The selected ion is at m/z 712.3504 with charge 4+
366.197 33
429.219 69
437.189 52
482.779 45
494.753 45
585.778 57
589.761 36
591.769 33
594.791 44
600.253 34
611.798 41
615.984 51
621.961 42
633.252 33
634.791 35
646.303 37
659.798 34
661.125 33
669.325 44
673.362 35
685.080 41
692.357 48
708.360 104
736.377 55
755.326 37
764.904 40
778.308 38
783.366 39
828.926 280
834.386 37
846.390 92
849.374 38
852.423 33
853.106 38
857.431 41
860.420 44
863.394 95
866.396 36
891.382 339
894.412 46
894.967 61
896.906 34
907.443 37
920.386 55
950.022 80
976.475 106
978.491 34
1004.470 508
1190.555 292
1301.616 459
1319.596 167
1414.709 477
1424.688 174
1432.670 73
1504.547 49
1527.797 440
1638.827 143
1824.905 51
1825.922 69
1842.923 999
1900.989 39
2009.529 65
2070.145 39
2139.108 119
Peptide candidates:
#1 [+57.0215]-SM[+15.9949]GGKEDLIWELLNQAQEHFGKDK | 0.10
#2 SM[+15.9949]GGK[+57.0215]EDLIWELLNQAQEHFGKDK | 0.10
#3 SM[+15.9949]GGKE[+57.0215]DLIWELLNQAQEHFGKDK | 0.05
#4 SM[+15.9949]GGKED[+57.0215]LIWELLNQAQEHFGKDK | 0.05
#5 anything else | 0.70
Measured neutral mass: 2845.372 Da
What each peak is for the leading candidate: 366.197 y6++; 437.189 b8-H2O++; 494.753 y8++; 585.778 y10-NH3++; 778.308 b7+; 828.926 y14++; 852.423 y22+++; 860.420 y7+; 863.394 a8+; 891.382 b8+; 976.475 a9+; 978.491 y16++; 1004.470 b9+; 1190.555 b10+; 1301.616 y11+; 1319.596 b11+; 1414.709 y12+; 1432.670 b12+; 1527.797 y13+; 1638.827 y14-H2O+; 1824.905 y15-H2O+; 1825.922 y15-NH3+; 1842.923 y15+

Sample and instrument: Sample: Homo sapiens. The protease used was trypsin. MS instrument: maXis.